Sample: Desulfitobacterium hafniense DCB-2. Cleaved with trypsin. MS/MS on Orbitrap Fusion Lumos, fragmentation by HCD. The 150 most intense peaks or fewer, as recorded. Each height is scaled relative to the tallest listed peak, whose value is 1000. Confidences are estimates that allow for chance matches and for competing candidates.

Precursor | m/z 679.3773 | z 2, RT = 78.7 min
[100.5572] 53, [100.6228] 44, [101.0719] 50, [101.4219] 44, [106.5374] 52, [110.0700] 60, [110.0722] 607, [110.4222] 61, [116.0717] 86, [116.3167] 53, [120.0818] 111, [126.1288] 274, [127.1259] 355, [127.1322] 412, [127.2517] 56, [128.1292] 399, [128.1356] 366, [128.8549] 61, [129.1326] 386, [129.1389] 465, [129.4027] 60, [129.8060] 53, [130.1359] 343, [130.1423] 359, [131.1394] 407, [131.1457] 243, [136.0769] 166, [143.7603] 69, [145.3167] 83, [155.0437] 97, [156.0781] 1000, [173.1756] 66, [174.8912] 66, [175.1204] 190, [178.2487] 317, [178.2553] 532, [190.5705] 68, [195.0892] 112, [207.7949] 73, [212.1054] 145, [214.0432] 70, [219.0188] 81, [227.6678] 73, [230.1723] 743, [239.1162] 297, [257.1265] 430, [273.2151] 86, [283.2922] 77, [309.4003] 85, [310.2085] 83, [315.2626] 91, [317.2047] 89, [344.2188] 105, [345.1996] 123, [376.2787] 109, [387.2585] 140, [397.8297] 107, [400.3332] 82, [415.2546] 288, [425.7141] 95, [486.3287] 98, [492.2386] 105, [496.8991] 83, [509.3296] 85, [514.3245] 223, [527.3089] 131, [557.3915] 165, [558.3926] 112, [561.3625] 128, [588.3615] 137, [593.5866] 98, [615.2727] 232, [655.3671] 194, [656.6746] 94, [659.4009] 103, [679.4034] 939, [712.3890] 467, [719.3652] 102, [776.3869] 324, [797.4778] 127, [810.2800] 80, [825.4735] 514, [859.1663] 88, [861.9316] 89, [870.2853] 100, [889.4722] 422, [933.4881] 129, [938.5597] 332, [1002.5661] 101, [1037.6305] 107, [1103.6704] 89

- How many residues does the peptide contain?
  It contains 10 residues.

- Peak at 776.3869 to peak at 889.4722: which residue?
  That is a gap of 113.0853, so it matches leucine or isoleucine (L/I) (residue mass 113.0841).

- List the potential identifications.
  {"(tmt)-DM(ox)VQGILVTH": "99%"}

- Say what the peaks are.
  {"101.0719": "imm. Q", "110.0722": "imm. H", "126.1288": "tag reporter", "127.1259": "tag reporter", "127.1322": "tag reporter", "128.1292": "tag reporter", "128.1356": "tag reporter", "129.1326": "tag reporter", "129.1389": "tag reporter", "130.1359": "tag reporter", "130.1423": "tag reporter", "131.1394": "tag reporter", "131.1457": "tag reporter", "156.0781": "y1", "230.1723": "intact tag", "239.1162": "y2-H2O", "257.1265": "y2", "317.2047": "a1", "345.1996": "b1", "492.2386": "b2", "527.3089": "b3-CH4SO", "655.3671": "b4-CH4SO", "712.3890": "b5-CH4SO", "719.3652": "b4", "776.3869": "b5", "825.4735": "b6-CH4SO", "889.4722": "b6", "938.5597": "b7-CH4SO", "1002.5661": "b7", "1037.6305": "b8-CH4SO"}

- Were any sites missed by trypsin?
  None.

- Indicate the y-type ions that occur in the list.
  y1 and y2.

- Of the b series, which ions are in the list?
  b1, b2, b4, b5, b6 and b7.